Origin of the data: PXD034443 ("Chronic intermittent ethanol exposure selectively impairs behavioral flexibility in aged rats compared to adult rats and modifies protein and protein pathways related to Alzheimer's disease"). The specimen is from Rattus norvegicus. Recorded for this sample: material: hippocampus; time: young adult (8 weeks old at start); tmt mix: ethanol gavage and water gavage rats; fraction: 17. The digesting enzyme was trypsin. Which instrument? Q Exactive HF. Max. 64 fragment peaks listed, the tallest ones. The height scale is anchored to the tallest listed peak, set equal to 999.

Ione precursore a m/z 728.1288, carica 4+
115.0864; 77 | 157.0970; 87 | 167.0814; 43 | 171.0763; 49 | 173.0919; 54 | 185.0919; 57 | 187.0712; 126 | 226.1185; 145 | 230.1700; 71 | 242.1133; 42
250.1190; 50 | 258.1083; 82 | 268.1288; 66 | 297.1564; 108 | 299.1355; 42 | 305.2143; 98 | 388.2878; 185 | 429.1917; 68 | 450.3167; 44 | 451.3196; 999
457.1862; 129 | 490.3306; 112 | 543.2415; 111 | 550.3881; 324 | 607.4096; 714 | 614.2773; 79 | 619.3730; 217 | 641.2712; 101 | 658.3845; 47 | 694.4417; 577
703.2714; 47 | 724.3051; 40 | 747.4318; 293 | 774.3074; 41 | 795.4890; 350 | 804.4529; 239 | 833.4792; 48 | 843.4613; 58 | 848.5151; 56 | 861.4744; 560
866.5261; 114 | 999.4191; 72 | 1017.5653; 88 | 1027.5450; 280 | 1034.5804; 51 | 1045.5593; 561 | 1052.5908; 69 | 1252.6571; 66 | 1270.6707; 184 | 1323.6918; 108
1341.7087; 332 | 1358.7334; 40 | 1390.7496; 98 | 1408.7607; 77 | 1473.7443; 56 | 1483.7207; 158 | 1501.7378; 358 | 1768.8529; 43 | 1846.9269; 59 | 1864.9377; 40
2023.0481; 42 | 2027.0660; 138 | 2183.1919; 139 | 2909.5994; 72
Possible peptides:
  K(tmtpro)GEQGGPSPQAC(cam)PSTAGEATSGVK(tmtpro) [95%]
Mods: a TMTpro tag on K1, carbamidomethylation on C12 and a TMTpro tag on K24
Molecular formula: C109[13C]14H203N31[15N]4O43S
Monoisotopic mass: 2908.4846 Da
Precursor error: +0.5 ppm
Taxon: Rattus norvegicus
Residues whose order the peaks leave open: K1-G2, P7-S8, P9-Q10, P13-A16, G17-E18
Matched peaks: y1 (451.32); y3 (607.41); y4 (694.44); b8 (1045.56); b6 (861.47); b12 (1501.74); y5 (795.49); b11 (1341.71); y2 (550.39); b4 (747.43); b8-H2O (1027.55); b5 (804.45); b3 (619.37); b10 (1270.67); b12-H2O (1483.72); PQ internal (226.12); PQAC(cam) internal (457.19); GE internal (187.07); y6 (866.53); b2 (490.33); PSTAGE internal (543.24); b11-H2O (1323.69); PQA internal (297.16); PSPQAC(cam) internal (641.27); y12-H2O (1390.75); tag ion (305.21); a8 (1017.57); GV internal (157.10); EQ internal (258.11); y12 (1408.76); y8 (1052.59); b10-H2O (1252.66); y16-H2O (1846.93); b6-H2O (843.46); PS internal (185.09); y6-H2O (848.52); a12 (1473.74); TA internal (173.09); y8-H2O (1034.58); a6 (833.48); b15-H2O (1768.85); PS-H2O internal (167.08); GPS internal (242.11); GGPS internal (299.14); y16 (1864.94)